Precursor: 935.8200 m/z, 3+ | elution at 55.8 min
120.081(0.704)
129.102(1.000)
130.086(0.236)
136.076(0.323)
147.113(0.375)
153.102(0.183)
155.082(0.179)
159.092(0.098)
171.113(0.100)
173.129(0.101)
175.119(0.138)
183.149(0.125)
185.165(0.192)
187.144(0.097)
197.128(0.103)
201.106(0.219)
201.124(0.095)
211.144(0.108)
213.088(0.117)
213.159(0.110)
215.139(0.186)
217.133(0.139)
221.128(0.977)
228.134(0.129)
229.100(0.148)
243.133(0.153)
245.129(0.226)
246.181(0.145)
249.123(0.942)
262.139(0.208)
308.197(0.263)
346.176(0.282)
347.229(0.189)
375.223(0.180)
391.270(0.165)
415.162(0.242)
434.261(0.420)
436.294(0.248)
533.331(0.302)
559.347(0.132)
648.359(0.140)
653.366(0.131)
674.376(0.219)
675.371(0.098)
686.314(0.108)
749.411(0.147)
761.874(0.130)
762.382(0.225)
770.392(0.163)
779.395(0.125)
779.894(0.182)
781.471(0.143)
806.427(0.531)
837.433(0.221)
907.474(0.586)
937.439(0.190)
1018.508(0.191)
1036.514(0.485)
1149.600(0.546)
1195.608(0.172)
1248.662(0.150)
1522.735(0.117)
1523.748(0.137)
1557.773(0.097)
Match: KPPLPFTPGMEFSGAVLETGTDVSTVK (confidence 99%)
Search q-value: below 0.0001; Measured neutral mass: 2804.438 Da; Peptide ends: one end was not made by the enzyme
Matched peaks: 120.081 (immonium F) | 129.102 (y1-H2O) | 130.086 (y1-NH3) | 147.113 (y1) | 153.102 (b3-H2O++) | 155.082 (int(PG)) | 171.113 (int(AV)) | 173.129 (int(TV-CO)) | 183.149 (int(PL-CO)) | 185.165 (int(VL-CO)) | 201.124 (int(TV)) | 211.144 (int(PL)) | 213.159 (int(VL)) | 215.139 (int(LE-CO)) | 217.133 (int(PF-CO)) | 221.128 (int(FT-CO)) | 228.134 (int(GAV)) | 243.133 (int(LE)) | 245.129 (int(PF)) | 246.181 (y2) | 249.123 (int(FT)) | 308.197 (int(PPL)) | 346.176 (int(PFT)) | 347.229 (y3) | 415.162 (int(PGME)) | 434.261 (y4) | 436.294 (b4) | 533.331 (y5) | 648.359 (y6) | 653.366 (int(PPLPFT)) | 749.411 (y7) | 770.392 (b15-H2O++) | 779.395 (b15++) | 779.894 (b15++ isotope) | 781.471 (b7) | 806.427 (y8) | 907.474 (y9) | 1018.508 (y10-H2O) | 1036.514 (y10) | 1149.600 (y11) | 1195.608 (b11) | 1248.662 (y12) | 1557.773 (b15)

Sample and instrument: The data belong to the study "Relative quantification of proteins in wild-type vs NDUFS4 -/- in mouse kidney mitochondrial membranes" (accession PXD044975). Sample species: Mus musculus. Sample details: material: kidney mitochondrial membranes; genotype: wild type; health: healthy; time: age 4-5 weeks. The proteins had been digested by trypsin. Spectra were recorded on Q Exactive HF using HCD fragmentation.